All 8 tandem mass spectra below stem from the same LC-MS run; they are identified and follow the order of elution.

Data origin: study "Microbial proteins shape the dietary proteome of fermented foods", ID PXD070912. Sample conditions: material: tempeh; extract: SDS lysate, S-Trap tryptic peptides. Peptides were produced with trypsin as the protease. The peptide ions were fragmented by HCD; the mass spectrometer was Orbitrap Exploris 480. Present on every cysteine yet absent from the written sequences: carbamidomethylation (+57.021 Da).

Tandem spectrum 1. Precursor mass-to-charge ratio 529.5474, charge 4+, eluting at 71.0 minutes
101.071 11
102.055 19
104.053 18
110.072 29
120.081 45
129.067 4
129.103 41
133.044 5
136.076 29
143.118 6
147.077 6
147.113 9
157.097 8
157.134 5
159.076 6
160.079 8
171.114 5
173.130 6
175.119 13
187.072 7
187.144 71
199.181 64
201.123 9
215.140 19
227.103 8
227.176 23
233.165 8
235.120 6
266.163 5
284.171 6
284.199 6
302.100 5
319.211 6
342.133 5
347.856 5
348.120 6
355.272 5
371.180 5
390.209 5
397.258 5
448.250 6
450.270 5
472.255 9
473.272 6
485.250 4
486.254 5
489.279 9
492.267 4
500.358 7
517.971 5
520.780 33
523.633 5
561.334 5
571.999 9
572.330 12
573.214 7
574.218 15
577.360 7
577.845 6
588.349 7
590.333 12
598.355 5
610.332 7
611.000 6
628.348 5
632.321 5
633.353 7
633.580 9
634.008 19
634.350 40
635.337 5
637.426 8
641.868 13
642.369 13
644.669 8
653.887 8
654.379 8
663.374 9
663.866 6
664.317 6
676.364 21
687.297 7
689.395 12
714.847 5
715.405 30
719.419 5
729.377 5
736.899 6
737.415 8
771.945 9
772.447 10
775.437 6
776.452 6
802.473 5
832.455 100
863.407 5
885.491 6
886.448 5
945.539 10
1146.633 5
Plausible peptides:
  TLADYDIQKESTLHLVLR	high, 90%
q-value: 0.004
Peak labels:
175.12	y(1)
500.36	y(4)
637.43	y(5)
319.21	y(5)++
598.36	y(10)++
776.45	y(13)++
517.97	y(13)+++
572.33	y(14)+++
634.35	y(16)+++
215.14	b(2)
653.89	y(11)-NH3++
187.14	a(2)
101.07	imm Q
102.06	imm E
110.07	imm H
136.08	imm Y

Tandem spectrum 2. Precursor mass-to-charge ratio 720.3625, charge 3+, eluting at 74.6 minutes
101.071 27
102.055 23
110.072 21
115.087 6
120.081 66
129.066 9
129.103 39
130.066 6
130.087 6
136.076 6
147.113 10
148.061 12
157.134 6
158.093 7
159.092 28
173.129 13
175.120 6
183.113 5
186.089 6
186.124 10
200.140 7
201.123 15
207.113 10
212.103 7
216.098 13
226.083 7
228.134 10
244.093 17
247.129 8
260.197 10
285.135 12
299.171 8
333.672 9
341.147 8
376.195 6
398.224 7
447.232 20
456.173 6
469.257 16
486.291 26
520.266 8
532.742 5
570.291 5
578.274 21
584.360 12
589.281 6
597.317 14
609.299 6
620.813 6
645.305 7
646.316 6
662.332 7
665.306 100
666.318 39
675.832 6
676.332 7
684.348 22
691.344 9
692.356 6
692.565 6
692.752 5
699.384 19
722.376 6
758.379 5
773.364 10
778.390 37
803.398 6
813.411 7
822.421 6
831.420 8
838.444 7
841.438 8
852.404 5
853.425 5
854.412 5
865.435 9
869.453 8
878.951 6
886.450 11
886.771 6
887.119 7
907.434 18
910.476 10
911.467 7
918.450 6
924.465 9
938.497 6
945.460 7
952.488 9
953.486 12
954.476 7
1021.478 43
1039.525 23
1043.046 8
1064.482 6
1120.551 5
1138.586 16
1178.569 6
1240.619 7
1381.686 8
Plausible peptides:
  GKVWLDPNEVNEISMANSR	high, 90%
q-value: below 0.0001
Peak labels:
175.12	y(1)
376.20	y(3)
447.23	y(4)
578.27	y(5)
665.31	y(6)
778.39	y(7)
907.43	y(8)
1021.48	y(9)
1120.55	y(10)
186.12	b(2)
584.36	b(5)
699.38	b(6)
910.48	b(8)
1039.53	b(9)
520.27	b(9)++
1138.59	b(10)
1381.69	b(12)
691.34	b(12)++
158.09	y(1)-NH3
341.15	int. PNE
456.17	int. DPNE
102.06	imm E
159.09	imm W

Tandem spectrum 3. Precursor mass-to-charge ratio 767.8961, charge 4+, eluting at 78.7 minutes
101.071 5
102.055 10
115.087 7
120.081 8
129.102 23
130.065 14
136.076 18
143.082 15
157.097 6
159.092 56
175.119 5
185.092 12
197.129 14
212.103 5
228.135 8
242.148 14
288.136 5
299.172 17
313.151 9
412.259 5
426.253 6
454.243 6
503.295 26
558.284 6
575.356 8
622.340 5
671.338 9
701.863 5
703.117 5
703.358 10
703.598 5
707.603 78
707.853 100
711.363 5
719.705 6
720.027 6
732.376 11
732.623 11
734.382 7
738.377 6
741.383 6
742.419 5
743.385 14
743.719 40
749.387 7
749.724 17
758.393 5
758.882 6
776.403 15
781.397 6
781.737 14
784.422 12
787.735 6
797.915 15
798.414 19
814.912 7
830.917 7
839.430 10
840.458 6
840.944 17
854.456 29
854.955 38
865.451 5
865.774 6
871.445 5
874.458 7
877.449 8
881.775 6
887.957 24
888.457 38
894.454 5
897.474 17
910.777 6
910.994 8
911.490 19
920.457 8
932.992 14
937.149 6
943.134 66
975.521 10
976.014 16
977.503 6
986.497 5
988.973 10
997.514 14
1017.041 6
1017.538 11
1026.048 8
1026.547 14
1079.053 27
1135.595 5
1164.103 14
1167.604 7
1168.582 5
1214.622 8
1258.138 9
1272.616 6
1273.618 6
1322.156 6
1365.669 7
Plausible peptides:
  AAVPSGASTGIYEALELRDGGSDYLGKGVSK	very high, 99%
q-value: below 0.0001
Peak labels:
575.36	y(6)
426.25	y(8)++
1167.60	y(12)
776.40	y(15)++
840.94	y(16)++
897.47	y(17)++
932.99	y(18)++
622.34	y(18)+++
997.51	y(19)++
1079.05	y(20)++
719.71	y(20)+++
1135.60	y(21)++
1164.10	y(22)++
1214.62	y(23)++
1258.14	y(24)++
1322.16	y(26)++
881.78	y(26)+++
1365.67	y(27)++
910.78	y(27)+++
943.13	y(28)+++
732.38	y(29)++++
143.08	b(2)
242.15	b(3)
129.10	y(1)-H2O
711.36	y(14)-NH3++
888.46	y(17)-H2O++
781.40	b(10)-H2O
894.45	b(11)-H2O
115.09	a(2)
313.15	int. PSGA
102.06	imm E
136.08	imm Y
732.62	y(29)++++ iso1

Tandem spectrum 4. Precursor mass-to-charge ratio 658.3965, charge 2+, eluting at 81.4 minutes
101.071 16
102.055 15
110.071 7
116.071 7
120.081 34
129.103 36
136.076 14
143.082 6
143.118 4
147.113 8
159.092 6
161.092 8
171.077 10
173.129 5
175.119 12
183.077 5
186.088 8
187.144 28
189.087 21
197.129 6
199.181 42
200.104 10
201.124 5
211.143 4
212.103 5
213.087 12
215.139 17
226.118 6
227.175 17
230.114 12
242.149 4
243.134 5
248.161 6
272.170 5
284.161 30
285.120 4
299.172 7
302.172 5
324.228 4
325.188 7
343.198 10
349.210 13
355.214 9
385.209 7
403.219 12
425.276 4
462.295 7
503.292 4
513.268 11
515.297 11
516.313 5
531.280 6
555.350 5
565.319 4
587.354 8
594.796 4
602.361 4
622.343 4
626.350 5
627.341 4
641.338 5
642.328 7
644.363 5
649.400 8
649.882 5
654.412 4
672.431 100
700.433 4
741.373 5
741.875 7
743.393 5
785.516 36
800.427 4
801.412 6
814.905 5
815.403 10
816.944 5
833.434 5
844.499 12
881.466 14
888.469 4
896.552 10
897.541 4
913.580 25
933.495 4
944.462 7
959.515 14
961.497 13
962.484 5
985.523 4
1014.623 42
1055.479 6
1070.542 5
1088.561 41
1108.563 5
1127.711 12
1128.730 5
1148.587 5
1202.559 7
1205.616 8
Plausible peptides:
  STLTQIPLLTTK	very high, 99%
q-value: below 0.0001
Peak labels:
147.11	y(1)
248.16	y(2)
349.21	y(3)
462.30	y(4)
672.43	y(6)
785.52	y(7)
913.58	y(8)
1014.62	y(9)
1127.71	y(10)
189.09	b(2)
302.17	b(3)
403.22	b(4)
531.28	b(5)
644.36	b(6)
129.10	y(1)-H2O
896.55	y(8)-NH3
555.35	y(10)-H2O++
171.08	b(2)-H2O
284.16	b(3)-H2O
385.21	b(4)-H2O
513.27	b(5)-H2O
626.35	b(6)-H2O
627.34	b(6)-NH3
161.09	a(2)
649.88	parent-NH3++
324.23	int. IPL
325.19	int. LTQ-H2O
343.20	int. LTQ
425.28	int. PLLT
101.07	imm Q
Likely co-fragmented peptide: LIEDGSLAELVR (2+), giving y(1) 175.12, b(2) 227.18, y(4) 516.31, y(5) 587.35, y(6) 700.43, y(9) 959.52, y(10) 1088.56

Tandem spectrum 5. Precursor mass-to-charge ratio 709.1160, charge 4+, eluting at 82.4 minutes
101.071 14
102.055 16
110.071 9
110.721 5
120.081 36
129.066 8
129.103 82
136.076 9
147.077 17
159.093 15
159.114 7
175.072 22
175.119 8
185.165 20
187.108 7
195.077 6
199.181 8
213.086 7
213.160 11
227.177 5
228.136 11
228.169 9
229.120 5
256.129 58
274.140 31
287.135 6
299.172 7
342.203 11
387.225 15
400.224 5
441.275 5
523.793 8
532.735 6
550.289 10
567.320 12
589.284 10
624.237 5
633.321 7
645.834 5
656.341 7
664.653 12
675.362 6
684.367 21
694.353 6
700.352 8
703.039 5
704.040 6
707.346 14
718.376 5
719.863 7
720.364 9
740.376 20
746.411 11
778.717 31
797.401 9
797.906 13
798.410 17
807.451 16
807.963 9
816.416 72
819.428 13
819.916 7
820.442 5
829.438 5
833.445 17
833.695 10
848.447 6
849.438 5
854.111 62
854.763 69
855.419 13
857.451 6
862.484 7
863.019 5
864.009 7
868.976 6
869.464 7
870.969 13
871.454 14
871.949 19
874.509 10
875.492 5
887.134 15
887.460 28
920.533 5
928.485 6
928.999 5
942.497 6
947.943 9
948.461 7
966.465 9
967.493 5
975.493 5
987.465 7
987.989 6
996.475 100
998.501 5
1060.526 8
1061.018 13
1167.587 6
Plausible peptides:
  SSVLLDVKPWDDETDMKKLEETVR	very high, 99%
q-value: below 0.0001
Peak labels:
175.12	y(1)
633.32	y(5)
746.41	y(6)
874.51	y(7)
567.32	y(9)++
675.36	y(11)++
797.40	y(13)++
947.94	y(15)++
996.48	y(16)++
664.65	y(16)+++
1060.53	y(17)++
707.35	y(17)+++
740.38	y(18)+++
1167.59	y(19)++
778.72	y(19)+++
816.42	y(20)+++
854.11	y(21)+++
887.13	y(22)+++
175.07	b(2)
274.14	b(3)
387.23	b(4)
987.47	y(16)-H2O++
256.13	b(3)-H2O
147.08	a(2)
159.11	int. SV-CO
185.17	int. VL-CO
187.11	int. SV
199.18	int. LL-CO
213.16	int. VL
227.18	int. LL
229.12	int. LD
342.20	int. LLD
441.28	int. VLLD
102.06	imm E
159.09	imm W
797.91	y(13)++ iso1
798.41	y(13)++ iso2
887.46	y(22)+++ iso1

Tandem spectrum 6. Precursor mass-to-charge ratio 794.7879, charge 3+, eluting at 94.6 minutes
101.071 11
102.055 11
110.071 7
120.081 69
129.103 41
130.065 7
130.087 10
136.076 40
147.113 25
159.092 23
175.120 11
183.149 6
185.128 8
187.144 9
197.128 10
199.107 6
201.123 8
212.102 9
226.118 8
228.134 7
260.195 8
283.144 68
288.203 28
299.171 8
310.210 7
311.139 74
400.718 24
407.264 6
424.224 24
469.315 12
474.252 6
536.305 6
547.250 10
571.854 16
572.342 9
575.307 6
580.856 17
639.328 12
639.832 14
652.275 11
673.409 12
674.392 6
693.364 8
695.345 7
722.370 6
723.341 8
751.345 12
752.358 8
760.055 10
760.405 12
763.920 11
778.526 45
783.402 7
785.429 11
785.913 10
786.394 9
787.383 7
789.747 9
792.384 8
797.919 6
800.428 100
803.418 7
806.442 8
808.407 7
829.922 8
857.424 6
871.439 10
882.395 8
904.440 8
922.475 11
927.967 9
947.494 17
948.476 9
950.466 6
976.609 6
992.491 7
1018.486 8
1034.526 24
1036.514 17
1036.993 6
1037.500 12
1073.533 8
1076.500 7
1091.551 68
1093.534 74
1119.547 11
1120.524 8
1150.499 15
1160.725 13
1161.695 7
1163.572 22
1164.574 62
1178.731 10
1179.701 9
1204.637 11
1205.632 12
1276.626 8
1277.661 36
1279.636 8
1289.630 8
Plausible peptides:
  KLNLPVLPTTTIGSFPQTADLR	very high, 99%
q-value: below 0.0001
Peak labels:
175.12	y(1)
288.20	y(2)
800.43	y(7)
400.72	y(7)++
947.49	y(8)
474.25	y(8)++
1034.53	y(9)
1091.55	y(10)
1204.64	y(11)
469.32	b(4)
778.53	b(7)
976.61	b(9)
1178.73	b(11)
783.40	y(7)-NH3
1073.53	y(10)-H2O
1161.70	b(11)-NH3
580.86	b(11)-H2O++
101.07	imm Q
120.08	imm F
1205.63	y(11) iso1
Likely co-fragmented peptide: FYLAGNQEQEFLK (2+), giving y(1) 147.11, y(2) 260.20, b(2) 311.14, y(3) 407.26, b(3) 424.22, y(4) 536.31, y(10) 1163.57

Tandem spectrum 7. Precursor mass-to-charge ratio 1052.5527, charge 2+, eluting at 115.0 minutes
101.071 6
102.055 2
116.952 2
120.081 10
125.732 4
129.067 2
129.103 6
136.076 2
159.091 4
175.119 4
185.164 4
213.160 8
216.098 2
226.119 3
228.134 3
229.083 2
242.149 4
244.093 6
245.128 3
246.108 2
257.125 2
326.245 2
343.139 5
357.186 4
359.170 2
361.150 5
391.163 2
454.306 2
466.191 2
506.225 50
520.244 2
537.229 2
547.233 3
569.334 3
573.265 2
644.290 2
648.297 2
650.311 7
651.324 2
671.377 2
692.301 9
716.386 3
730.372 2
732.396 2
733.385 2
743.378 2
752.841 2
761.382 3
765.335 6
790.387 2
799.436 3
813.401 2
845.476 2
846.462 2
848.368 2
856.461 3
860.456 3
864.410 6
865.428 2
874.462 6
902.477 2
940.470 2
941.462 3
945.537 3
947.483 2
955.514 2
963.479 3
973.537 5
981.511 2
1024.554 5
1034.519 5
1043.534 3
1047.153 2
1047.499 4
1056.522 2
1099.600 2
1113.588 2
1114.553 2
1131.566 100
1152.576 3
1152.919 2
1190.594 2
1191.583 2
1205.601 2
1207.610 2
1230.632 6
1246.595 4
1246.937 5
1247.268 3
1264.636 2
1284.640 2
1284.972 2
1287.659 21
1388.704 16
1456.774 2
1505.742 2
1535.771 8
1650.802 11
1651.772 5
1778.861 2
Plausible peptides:
  VLLQDFTGVPAVVDLACMR	very high, 99%
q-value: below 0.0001
Peak labels:
175.12	y(1)
466.19	y(3)
537.23	y(4)
650.31	y(5)
765.34	y(6)
864.41	y(7)
963.48	y(8)
1034.52	y(9)
1131.57	y(10)
1230.63	y(11)
1287.66	y(12)
1388.70	y(13)
1535.77	y(14)
1650.80	y(15)
1778.86	y(16)
213.16	b(2)
326.25	b(3)
454.31	b(4)
569.33	b(5)
874.46	b(8)
973.54	b(9)
1114.55	y(10)-NH3
799.44	b(7)-H2O
856.46	b(8)-H2O
185.16	a(2)
945.54	a(9)
216.10	int. QD-CO
242.15	int. LQ
244.09	int. QD
391.16	int. QDF
101.07	imm Q
120.08	imm F

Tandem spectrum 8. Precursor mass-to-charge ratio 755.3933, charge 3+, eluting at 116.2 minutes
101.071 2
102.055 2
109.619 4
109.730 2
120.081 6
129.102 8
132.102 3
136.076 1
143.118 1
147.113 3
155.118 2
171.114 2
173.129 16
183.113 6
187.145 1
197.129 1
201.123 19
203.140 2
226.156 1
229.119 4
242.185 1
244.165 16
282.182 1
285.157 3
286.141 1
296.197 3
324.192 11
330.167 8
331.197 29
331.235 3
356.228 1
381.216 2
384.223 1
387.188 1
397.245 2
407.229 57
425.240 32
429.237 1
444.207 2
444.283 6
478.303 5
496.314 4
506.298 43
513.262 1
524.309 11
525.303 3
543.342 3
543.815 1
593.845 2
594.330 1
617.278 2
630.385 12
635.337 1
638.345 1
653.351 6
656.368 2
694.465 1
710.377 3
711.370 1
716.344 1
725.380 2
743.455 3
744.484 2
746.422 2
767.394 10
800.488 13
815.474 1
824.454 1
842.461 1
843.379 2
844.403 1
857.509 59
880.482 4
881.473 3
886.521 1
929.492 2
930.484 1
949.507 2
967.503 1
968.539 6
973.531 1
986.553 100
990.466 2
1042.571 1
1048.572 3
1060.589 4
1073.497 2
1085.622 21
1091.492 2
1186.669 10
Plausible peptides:
  VANVESGGEFTISSAEEIIKAL	high, 90%
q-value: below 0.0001
Peak labels:
132.10	y(1)
203.14	y(2)
331.24	y(3)
815.47	y(7)
886.52	y(8)
1060.59	y(10)
171.11	b(2)
285.16	b(3)
384.22	b(4)
513.26	b(5)
843.38	b(9)
990.47	b(10)
1091.49	b(11)
1042.57	y(10)-H2O
767.39	y(14)-NH3++
1073.50	b(11)-H2O
143.12	a(2)
356.23	a(4)
102.06	imm E
120.08	imm F